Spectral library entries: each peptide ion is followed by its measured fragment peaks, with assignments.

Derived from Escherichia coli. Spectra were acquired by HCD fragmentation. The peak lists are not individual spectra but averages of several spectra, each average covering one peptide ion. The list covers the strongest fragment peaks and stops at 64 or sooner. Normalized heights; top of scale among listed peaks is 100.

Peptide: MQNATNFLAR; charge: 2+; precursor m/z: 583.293
84.045 6 imm. Q-NH3
84.081 3
86.097 7 imm. L/I
87.056 6 imm. N
101.071 5 imm. Q
104.053 100 imm. M
110.072 4
120.081 6 imm. F
124.517 2
124.538 9
124.546 9
124.557 12
124.566 13
124.573 4
124.578 5
124.583 10
124.589 4
124.595 7
124.606 3
124.612 2
129.103 4
136.076 3
149.074 47
158.092 4 y1-NH3
171.149 2
175.119 17 y1
186.087 3 int. NA
191.085 3
209.103 2
212.103 3
219.079 4
225.098 2
226.053 3
226.082 4
229.129 2 y2-NH3
232.111 3 a2
243.080 21 b2-NH3
243.108 5 int. QN
246.156 11 y2
260.106 37 b2
297.119 3
301.771 4
301.792 8
353.145 2
357.122 3 b3-NH3
359.239 7 y3
363.166 2 int. TNF
374.149 9 b3
445.186 2 b4
495.267 5
498.285 2
506.308 9 y4
508.767 6 y9-H2O²⁺
620.351 14 y5
659.278 2
721.398 25 y6
792.436 19 y7
865.432 3
888.470 2 y8-H2O
889.453 8 y8-NH3
906.478 64 y8
1017.511 8 y9-NH3
1034.540 4 y9
1045.506 3
Match probability: 99%

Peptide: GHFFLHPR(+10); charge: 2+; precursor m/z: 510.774
90.095 36
93.045 5
95.061 5
101.071 5
102.055 4
110.072 100 imm. H
120.081 17 imm. F
120.095 5
122.071 30
122.098 3
129.102 9
130.086 4
134.071 4
136.076 7
137.103 3
137.116 19
138.066 3
143.079 4
145.097 3
147.113 3
150.066 16
155.127 3
166.061 6
167.093 46 a2
167.103 5
169.133 3
178.061 38
185.127 23 y1
185.165 3
195.077 7
195.088 84 b2
197.128 4
212.103 3
212.118 4
219.150 4
223.155 5 int. LH-CO
235.119 5 int. HP
251.150 5 int. LH
257.139 4 int. HF-CO
264.156 16
267.149 4 int. FF-CO
280.165 3
282.180 28 y2
285.134 3 int. HF
295.144 5 int. FF
324.145 7 b3-H2O
338.198 3
342.156 14 b3
383.227 3
398.218 10 int. FLH
401.215 5
419.238 7 y3
426.191 3
454.187 3
493.255 4
517.292 6
532.323 10 y4
567.270 3
590.351 3
628.367 3
679.391 22 y5
742.407 3
808.436 3
826.459 33 y6
Match probability: 99%

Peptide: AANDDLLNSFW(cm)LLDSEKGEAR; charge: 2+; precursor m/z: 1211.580
129.103 37
136.076 18
159.092 31 imm. W
172.108 38
175.119 55 y1
200.104 29
230.079 30
235.109 16
240.135 16
246.157 64 y2
302.675 24
336.156 17
344.148 23 int. DDL
345.104 50 int. NDD
369.224 65
372.152 15 b4
416.142 21 int. ANDD
432.222 62 y4
458.185 24 int. NDDL
474.206 16
487.177 29 b5
516.295 19
544.200 100
555.239 25
560.319 34 y5
572.271 20 a6
583.242 18 b6-NH3
600.259 23 b6
617.340 28
640.262 20
657.285 38
713.379 43
776.392 66 y7
823.350 20
833.412 76
891.418 41 y8
900.489 19
936.434 16
948.440 52
1001.537 29
1004.503 36 y9
1061.524 63
1114.623 16
1117.594 36 y10
1118.583 16 y10 13C
1174.610 65
1202.570 16 prec-H2O²⁺
1203.591 15
1274.657 29
1303.670 38
1304.654 21
1360.684 65
1375.705 79
1488.799 46
1507.760 27
1537.778 23
1538.752 19
1594.773 27
1601.863 25
1651.804 29
1708.827 40
1716.907 26
1764.896 18
1831.920 35
Match probability: 99%

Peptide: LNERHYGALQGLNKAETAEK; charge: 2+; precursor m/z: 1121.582
205.083 9
207.176 14
207.194 8
207.203 5
217.083 1
220.029 2
235.039 3
261.126 1
263.070 6
273.134 11 int. HY-CO
276.155 2 y2
301.129 21 int. HY
303.216 4
307.060 72
330.060 1
347.192 2 y3
358.150 1 int. HYG
364.064 1
429.188 6 int. HYGA
448.239 8 y4
514.277 1
542.271 6
577.281 2 y5
648.319 5 y6
670.330 8
715.386 3 y14²⁺
757.373 6
792.392 4
796.917 7 y15²⁺
840.433 6
847.424 2
847.919 2
855.925 14
856.431 18
865.446 100 y16²⁺
866.045 2
890.453 2 y8
898.458 2
920.955 7
921.453 9
949.456 1
954.477 10
957.962 11
1060.562 5 y10
1082.571 3
1146.592 3
1171.592 3 y11-NH3
1188.625 3 y11
1282.656 3
1283.654 4
1301.702 2 y12
1429.763 12 y14
1583.767 1
1592.816 2 y15
1711.866 5 y16-H2O
1729.885 35 y16
1840.901 2
1841.896 3
Match probability: 99%